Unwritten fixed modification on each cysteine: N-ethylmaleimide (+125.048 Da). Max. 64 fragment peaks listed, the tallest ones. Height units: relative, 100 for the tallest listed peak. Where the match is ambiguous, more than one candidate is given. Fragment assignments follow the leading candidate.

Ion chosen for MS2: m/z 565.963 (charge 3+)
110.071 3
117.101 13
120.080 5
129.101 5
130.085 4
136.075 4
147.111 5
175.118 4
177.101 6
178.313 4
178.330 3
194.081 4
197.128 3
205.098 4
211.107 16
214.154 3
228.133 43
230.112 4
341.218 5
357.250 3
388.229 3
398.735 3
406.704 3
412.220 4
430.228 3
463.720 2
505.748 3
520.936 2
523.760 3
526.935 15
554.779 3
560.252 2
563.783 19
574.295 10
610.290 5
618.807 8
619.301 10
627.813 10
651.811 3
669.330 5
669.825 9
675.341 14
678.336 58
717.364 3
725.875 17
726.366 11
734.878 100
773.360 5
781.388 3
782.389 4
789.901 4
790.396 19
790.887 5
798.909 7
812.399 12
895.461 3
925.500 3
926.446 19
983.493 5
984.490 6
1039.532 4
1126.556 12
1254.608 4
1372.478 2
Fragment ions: 175.118 -> y1, 388.229 -> y3, 574.295 -> y5, 675.341 -> y6, 812.399 -> y7, 406.704 -> y7²⁺, 926.446 -> y8, 463.720 -> y8²⁺, 1039.532 -> y9, 1126.556 -> y10, 563.783 -> y10²⁺, 1254.608 -> y11, 627.813 -> y11²⁺, 678.336 -> y12²⁺, 734.878 -> y13²⁺, 798.909 -> y14²⁺, 228.133 -> b2, 341.218 -> b3, 554.779 -> y10-H2O²⁺, 618.807 -> y11-H2O²⁺, 619.301 -> y11-NH3²⁺, 669.330 -> y12-H2O²⁺, 669.825 -> y12-NH3²⁺, 725.875 -> y13-H2O²⁺, 726.366 -> y13-NH3²⁺, 789.901 -> y14-H2O²⁺, 790.396 -> y14-NH3²⁺, 211.107 -> b2-NH3, 230.112 -> internal TQ, 430.228 -> internal ITQS, 110.071 -> immonium H
Possible identities: {"VQITQSINHTGEVNR": "firm"}
Mods: none
Elemental formula: C70H118N24O25
Calculated mass: 1694.8700 Da
Intensity explained: 75%
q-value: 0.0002
Order not shown by the fragments: G11-E12, V13-N14

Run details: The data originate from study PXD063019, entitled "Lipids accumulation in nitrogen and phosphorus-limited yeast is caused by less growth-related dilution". The study's record names Yarrowia lipolytica and Rhodotorula toruloides. Sample details: strain: IFO0880; material: cells; method: label-free data-dependent acquisition, Orbitrap Fusion Lumos. enzyme=trypsin. Fragmentation was carried out by HCD.